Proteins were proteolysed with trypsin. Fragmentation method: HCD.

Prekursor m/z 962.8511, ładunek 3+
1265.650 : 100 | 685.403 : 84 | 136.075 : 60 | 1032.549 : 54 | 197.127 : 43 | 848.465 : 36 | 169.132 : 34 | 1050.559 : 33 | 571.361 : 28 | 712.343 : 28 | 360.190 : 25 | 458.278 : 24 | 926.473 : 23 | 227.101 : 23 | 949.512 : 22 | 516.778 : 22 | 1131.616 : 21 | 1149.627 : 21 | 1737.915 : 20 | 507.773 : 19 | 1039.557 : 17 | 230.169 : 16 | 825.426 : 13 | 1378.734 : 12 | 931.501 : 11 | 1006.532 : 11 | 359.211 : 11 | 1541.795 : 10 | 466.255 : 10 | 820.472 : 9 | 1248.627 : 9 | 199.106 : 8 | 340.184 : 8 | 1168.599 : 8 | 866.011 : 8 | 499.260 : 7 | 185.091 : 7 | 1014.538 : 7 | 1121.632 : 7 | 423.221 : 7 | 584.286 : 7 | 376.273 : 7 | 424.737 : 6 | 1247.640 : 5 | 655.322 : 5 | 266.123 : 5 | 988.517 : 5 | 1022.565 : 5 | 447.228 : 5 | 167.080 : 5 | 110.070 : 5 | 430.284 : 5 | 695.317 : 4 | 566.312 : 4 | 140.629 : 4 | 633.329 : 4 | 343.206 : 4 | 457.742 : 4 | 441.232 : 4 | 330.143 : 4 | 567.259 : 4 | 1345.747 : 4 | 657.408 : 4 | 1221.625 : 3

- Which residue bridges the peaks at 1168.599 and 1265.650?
  Observed 97.051, residue mass 97.053, matched to proline (P).

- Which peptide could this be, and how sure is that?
  [TMT6plex]-EVLNYTTVPVYLPEITIGAHQGSR
Assignment confidence: 0.99
Other contenders: none close

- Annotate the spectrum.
  - imm(H), 110.070
- imm(Y), 136.075
- int VP-CO, 169.132
- int VP, 197.127
- int PE-CO, 199.106
- int PE, 227.101
- cleaved tag, 230.169
- int HQ, 266.123
- int LPE, 340.184
- b1, 359.211
- int PVY, 360.190
- a2, 430.284
- int PEIT, 441.232
- y4, 447.228
- b2, 458.278
- y5-NH3, 567.259
- b3, 571.361
- y5, 584.286
- y12²⁺, 633.329
- y6, 655.322
- a4, 657.408
- b4, 685.403
- y7-NH3, 695.317
- y7, 712.343
- a5, 820.472
- y8, 825.426
- b5, 848.465
- y9, 926.473
- b6-H2O, 931.501
- b6, 949.512
- a7, 1022.565
- b7-H2O, 1032.549
- y10, 1039.557
- b7, 1050.559
- a8, 1121.632
- b8-H2O, 1131.616
- b8, 1149.627
- y11, 1168.599
- y12-H2O, 1247.640
- y12-NH3, 1248.627
- y12, 1265.650
- b10, 1345.747
- y13, 1378.734
- y14, 1541.795
- y16, 1737.915

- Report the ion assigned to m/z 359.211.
  The ion b1 gives the peak at m/z 359.211; it corresponds to the first residue (E), charge 1+.